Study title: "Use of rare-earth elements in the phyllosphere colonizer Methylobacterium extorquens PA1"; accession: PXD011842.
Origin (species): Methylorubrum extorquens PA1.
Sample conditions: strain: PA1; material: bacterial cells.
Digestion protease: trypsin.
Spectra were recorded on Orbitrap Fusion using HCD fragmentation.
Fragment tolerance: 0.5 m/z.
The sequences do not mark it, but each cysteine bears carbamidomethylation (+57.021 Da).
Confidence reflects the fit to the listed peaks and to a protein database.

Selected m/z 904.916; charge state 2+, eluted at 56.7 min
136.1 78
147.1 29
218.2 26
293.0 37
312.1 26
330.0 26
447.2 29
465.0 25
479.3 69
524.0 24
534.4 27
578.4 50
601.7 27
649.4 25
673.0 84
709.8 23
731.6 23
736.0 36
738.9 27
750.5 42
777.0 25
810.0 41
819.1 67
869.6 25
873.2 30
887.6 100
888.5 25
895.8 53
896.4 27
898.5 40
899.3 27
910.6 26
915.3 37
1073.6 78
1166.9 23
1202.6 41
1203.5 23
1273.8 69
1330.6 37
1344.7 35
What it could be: {"GDYEAAEWHTAVNFAK": "high"}
Modified residues: none
Monoisotopic mass: 1807.8166 Da
Matched intensity: 65%
Bonds covered: 12 of 15
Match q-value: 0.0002
Precursor neutral mass: 1807.817 Da
Fragment annotation: 136.1 imm. Y | 147.1 y1 | 218.2 y2 | 447.2 b4-H2O | 479.3 y4 | 578.4 y5 | 601.7 y10^2 | 649.4 y6 | 673.0 y12^2 | 750.5 y7 | 819.1 y14^2 | 869.6 y8-H2O | 887.6 y8 | 888.5 y8 isotope | 895.8 parent-H2O^2 | 1073.6 y9 | 1202.6 y10 | 1203.5 y10 isotope | 1273.8 y11 | 1330.6 b12 | 1344.7 y12